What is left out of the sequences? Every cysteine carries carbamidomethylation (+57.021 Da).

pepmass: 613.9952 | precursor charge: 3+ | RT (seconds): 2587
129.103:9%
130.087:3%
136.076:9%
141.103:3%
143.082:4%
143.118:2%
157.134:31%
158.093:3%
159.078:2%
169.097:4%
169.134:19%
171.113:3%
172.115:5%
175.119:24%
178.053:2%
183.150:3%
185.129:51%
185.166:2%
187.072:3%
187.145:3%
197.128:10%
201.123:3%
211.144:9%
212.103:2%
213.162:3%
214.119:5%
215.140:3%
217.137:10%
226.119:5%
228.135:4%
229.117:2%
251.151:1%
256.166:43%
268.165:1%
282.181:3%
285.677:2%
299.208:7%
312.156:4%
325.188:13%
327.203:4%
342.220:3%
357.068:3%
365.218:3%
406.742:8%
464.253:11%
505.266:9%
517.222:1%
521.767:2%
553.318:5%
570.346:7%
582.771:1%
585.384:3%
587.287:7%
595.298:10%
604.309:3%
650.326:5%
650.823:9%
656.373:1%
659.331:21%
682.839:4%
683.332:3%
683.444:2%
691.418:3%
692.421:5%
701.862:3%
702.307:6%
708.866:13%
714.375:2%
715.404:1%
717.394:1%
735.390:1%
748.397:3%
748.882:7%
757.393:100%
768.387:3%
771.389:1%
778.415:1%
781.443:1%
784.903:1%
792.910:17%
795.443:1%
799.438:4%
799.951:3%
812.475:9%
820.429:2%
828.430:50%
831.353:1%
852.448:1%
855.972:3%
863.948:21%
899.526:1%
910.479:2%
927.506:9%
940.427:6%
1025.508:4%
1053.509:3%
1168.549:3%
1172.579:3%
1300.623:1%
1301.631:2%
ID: LAAAPVQFDDELPAARR, very strong
Modifications: none; Error: -0.1 ppm; Share of listed intensity explained: 78%; Bond coverage: 13 of 16; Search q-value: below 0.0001; Source protein: Formyl-CoA transferase (FRAAL0382, Q0RTP0); Observed mass: 1838.964 Da; Residues the ladder does not order: P13-R16
Ion assignments: 141.10 is int(AP-CO), 143.08 is int(AA), 157.13 is a2, 158.09 is y1-NH3, 169.10 is int(AP), 169.13 is int(PV-CO), 175.12 is y1, 183.15 is int(LP-CO), 185.13 is b2, 197.13 is int(PV), 211.14 is int(LP), 214.12 is int(AAA), 228.14 is int(VQ), 256.17 is b3, 268.17 is int(APV), 282.18 is int(LPA), 285.68 is y5^2, 299.21 is a4, 325.19 is int(PVQ), 327.20 is b4, 342.22 is y6^2, 406.74 is y7^2, 464.25 is y8^2, 521.77 is y9^2, 553.32 is y5-NH3, 570.35 is y5, 587.29 is int(PVQFD), 595.30 is y10^2, 650.33 is y11-H2O^2, 650.82 is y11-NH3^2, 659.33 is y11^2, 702.31 is int(PVQFDD), 708.87 is y12^2, 748.88 is y13-NH3^2, 757.39 is y13^2, 792.91 is y14^2, 795.44 is y7-NH3, 812.48 is y7, 828.43 is y15^2, 863.95 is y16^2, 910.48 is y8-NH3, 927.51 is y8, 1025.51 is y9-NH3, 1172.58 is y10-NH3, 1300.62 is y11-NH3, 1301.63 is y11-NH3 13C

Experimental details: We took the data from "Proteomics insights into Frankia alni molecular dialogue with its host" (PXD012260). Biological source: Frankia alni ACN14a. Recorded for this sample: strain: ACN14a. Protease used: trypsin. MS/MS acquired on Q Exactive.